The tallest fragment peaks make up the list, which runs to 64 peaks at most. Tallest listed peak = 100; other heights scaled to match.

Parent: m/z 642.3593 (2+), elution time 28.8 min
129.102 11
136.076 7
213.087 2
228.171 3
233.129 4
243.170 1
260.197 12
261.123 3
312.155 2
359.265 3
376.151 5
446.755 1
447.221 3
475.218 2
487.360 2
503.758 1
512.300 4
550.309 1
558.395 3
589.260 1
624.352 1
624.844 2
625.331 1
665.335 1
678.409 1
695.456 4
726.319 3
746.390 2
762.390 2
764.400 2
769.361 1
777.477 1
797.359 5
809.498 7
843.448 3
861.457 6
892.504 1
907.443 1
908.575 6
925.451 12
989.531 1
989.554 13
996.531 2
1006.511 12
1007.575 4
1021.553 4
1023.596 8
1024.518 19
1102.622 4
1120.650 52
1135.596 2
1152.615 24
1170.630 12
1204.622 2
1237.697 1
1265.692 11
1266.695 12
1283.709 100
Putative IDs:
1. YPDVNHAKVKL | near certain
PTMs: none
Elemental formula: C59H94N16O16
From protein: Malate dehydrogenase, cytoplasmic (MDH1, P40925)
Organism: Homo sapiens
Precursor neutral mass: 1282.704 Da
Peak assignments:
129.102 11 unknown
136.076 7 immonium Y
213.087 2 PD internal
228.171 3 KV internal
233.129 4 a2
243.170 1 y2-NH3
260.197 12 y2
261.123 3 b2
312.155 2 PDV internal
359.265 3 y3
376.151 5 b3
446.755 1 unknown
447.221 3 a4
475.218 2 b4
487.360 2 y4
503.758 1 b9-H2O++
512.300 4 y9++
550.309 1 unknown
558.395 3 y5
589.260 1 b5
624.352 1 unknown
624.844 2 unknown
625.331 1 unknown
665.335 1 unknown
678.409 1 unknown
695.456 4 y6
726.319 3 b6
746.390 2 unknown
762.390 2 unknown
764.400 2 unknown
769.361 1 a7
777.477 1 unknown
797.359 5 b7
809.498 7 y7
843.448 3 unknown
861.457 6 unknown
892.504 1 unknown
907.443 1 b8-H2O
908.575 6 y8
925.451 12 b8
989.531 1 unknown
989.554 13 unknown
996.531 2 a9
1006.511 12 b9-H2O
1007.575 4 unknown
1021.553 4 unknown
1023.596 8 y9
1024.518 19 b9
1102.622 4 unknown
1120.650 52 y10
1135.596 2 b10-NH3
1152.615 24 b10
1170.630 12 unknown
1204.622 2 unknown
1237.697 1 unknown
1265.692 11 unknown
1266.695 12 unknown
1283.709 100 precursor

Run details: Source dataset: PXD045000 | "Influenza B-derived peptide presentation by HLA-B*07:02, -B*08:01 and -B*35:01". The sample comes from Homo sapiens. Sample details: strain: C1R.B*07:02; material: B-lymphoblastoid cells; genotype: transfected with HLA-B*07:02; treatment: uninfected; extract: HLA class I peptides immunopurified with W6/32 antibody; fraction: pool 4. No digest: the peptides were measured without adding a protease. Spectrometer: Q Exactive.